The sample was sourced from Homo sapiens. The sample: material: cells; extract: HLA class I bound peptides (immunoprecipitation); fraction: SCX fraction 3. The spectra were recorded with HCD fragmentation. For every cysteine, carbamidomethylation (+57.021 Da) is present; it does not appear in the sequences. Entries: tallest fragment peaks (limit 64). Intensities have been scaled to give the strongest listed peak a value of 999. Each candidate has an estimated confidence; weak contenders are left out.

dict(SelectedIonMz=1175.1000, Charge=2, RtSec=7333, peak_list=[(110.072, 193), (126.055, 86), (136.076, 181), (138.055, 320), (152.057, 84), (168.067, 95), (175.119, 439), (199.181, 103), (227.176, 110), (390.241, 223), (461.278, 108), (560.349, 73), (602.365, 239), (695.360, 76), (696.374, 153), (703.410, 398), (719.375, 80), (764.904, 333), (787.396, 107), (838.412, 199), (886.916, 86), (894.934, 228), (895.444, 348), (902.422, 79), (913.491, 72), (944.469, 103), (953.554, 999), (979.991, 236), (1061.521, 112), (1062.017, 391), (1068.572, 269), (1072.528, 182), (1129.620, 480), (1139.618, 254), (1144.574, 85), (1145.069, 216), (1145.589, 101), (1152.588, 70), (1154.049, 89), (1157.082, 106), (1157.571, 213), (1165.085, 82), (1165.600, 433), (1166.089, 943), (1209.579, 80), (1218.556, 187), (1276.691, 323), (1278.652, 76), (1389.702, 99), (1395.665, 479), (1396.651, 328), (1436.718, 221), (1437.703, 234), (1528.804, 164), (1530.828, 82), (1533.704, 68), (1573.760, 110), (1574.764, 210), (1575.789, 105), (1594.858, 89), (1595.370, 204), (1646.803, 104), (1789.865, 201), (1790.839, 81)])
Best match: LLYAVNTHCHADHITGSGLLR at M+1
Posterior probability: 0.90
Bonds covered: 14 of 20
From protein: Persulfide dioxygenase ETHE1, mitochondrial (ETHE1, O95571)
Residues: 72-92
Organism: Homo sapiens
Measured neutral mass: 2348.185 Da (M+1 peak)
Order not fixed by the main ion series: N6-T7, H13-I14, S17-L20
Peak labels: immonium H (110.072); immonium Y (136.076); y1 (175.119); a2 (199.181); b2 (227.176); b3 (390.241); b4 (461.278); b5 (560.349); y6 (602.365); y7 (703.410); y14^2 (787.396); y16^2 (894.934); b16^2 (902.422); y17^2 (944.469); y9 (953.554); y18^2 (979.991); y19^2 (1061.521); y19^2 M+1 (1062.017); y10 (1068.572); b9 (1072.528); y11 (1139.618); parent-H2O^2 (1165.600); parent-NH3^2 (1166.089); b10 (1209.579); y12 (1276.691); b12 (1395.665); y13 (1436.718); y14 (1573.760); y14 M+1 (1574.764)